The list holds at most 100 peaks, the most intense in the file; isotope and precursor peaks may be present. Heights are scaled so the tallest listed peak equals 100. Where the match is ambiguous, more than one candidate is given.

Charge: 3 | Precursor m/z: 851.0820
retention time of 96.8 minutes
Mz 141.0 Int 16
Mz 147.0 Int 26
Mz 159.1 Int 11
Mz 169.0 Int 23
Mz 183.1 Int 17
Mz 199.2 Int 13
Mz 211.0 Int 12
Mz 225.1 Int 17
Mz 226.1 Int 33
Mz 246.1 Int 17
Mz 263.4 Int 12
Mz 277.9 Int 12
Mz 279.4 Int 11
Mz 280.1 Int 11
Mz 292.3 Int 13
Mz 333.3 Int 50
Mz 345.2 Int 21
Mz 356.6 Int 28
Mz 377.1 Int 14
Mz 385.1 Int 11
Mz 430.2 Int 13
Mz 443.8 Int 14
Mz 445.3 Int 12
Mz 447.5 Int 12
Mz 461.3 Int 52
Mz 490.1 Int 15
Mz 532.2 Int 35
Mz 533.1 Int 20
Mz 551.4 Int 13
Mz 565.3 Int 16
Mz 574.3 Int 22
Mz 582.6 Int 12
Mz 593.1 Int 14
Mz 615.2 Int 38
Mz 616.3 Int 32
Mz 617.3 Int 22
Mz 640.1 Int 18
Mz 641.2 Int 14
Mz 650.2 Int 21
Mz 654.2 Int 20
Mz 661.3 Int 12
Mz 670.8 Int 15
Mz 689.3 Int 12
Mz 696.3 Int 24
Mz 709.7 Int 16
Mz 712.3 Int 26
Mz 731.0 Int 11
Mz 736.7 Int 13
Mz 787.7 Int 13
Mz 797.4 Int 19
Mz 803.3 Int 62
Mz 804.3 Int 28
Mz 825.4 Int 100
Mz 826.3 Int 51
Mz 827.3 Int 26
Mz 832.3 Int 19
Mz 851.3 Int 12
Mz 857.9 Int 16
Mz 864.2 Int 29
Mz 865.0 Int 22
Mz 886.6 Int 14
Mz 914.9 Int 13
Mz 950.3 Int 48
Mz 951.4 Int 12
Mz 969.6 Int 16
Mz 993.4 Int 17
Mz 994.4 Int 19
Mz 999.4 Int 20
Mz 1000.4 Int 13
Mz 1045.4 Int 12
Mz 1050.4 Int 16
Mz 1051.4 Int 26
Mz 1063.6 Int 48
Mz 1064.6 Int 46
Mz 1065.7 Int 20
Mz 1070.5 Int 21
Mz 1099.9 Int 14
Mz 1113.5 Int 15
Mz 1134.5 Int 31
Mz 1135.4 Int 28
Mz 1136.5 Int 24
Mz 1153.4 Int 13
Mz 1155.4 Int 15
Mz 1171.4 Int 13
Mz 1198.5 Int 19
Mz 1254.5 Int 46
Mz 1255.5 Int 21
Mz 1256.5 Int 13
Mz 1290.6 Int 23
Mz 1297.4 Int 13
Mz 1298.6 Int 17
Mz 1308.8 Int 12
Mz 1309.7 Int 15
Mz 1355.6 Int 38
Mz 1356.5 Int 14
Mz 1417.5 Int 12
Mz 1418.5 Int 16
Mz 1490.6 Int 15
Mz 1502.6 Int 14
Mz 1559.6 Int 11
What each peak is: 147.0 [y1], 246.1 [y2], 333.3 [y3], 461.3 [y4], 574.3 [y5], 689.3 [y6], 803.3 [y7], 950.3 [y8], 1063.6 [y9], 532.2 [y9 2+], 1134.5 [y10], 864.2 [y16 2+], 1099.9 [y20 2+], 225.1 [b2], 615.2 [b6], 712.3 [b7], 356.6 [b7 2+], 825.4 [b8], 993.4 [b10], 1050.4 [b11], 1254.5 [b13], 1417.5 [b14], 709.7 [b14 2+], 1153.4 [b22 2+], 804.3 [y7 isotope], 826.3 [b8 isotope], 951.4 [y8 isotope], 1255.5 [b13 isotope]
Top candidate: SHAGFDPLPAGFGYAIM[Oxidation]NDIQSVK
Chance of being right: 99%
Modified residues: oxidation on M17 | Elemental formula: C115H171N29O35S | Calculated mass: 2550.2213 Da | Precursor mass error: +1.1 ppm | Share of listed intensity explained: 42% | Backbone bonds with an ion: 18 of 23 | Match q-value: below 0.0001 | Observed mass: 2550.224 Da

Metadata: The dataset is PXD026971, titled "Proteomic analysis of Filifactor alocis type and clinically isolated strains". Source organism: Filifactor alocis. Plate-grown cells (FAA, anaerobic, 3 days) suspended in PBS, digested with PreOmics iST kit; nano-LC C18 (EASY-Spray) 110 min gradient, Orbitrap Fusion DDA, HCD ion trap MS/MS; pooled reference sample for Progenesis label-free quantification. The peptides result from digestion with trypsin. Setup: Orbitrap Fusion, HCD. Fragment tolerance: 0.5 m/z.